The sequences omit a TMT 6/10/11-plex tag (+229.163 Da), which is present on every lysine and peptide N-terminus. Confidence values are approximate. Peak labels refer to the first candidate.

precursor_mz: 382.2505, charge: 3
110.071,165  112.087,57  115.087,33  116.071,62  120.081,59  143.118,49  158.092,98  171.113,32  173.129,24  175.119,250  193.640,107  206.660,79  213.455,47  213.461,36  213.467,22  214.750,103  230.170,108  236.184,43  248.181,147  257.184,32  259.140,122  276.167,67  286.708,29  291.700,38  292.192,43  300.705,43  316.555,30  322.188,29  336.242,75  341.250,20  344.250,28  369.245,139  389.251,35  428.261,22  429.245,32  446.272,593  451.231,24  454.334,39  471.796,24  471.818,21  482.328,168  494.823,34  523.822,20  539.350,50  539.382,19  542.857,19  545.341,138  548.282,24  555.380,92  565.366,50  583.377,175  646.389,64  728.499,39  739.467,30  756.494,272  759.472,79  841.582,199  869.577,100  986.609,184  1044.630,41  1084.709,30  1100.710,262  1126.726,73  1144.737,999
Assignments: y1 at 175.119, y2 at 276.167, y3 at 389.251, y4 at 446.272, y5 at 545.341, y6 at 646.389, y7 at 759.472, b1(2+) at 193.640, b3(2+) at 300.705, b5 at 756.494, b6 at 869.577, y1-NH3 at 158.092, y2-NH3 at 259.140, y4-H2O at 428.261, y4-NH3 at 429.245, b2-NH3 at 482.328, b3-NH3 at 583.377, b3-H2O(2+) at 291.700, b3-NH3(2+) at 292.192, b5-NH3 at 739.467, a5 at 728.499, a6 at 841.582, precursor at 1144.737, internal-GL-CO at 143.118, internal-GL at 171.113, imm(R-NH3) at 112.087, intact tag at 230.170
Peptide call: RLTVGLTR, 0.99
Mods: only the fixed ones; Molecular formula: C47[13C]4H94N15[15N]O13; Precursor error: +0.5 ppm; Share of listed intensity explained: 64%; Protein match: Fibronectin (FN1, P02751); Location: 1028-1035; Observed mass: 1143.730 Da; Termini: one end was not made by the enzyme

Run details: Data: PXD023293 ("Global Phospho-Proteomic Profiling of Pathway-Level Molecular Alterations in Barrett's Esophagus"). Sample from Homo sapiens. Conditions of this sample: material: esophageal biopsy; multiplexed: Barrett's esophagus, paired adjacent normal and non-Barrett's control biopsies. Digestion: trypsin. For these measurements the instrument was Q Exactive HF-X. These are deconvoluted peaks, so an ion of higher charge, the precursor included, can appear at its 1+ m/z.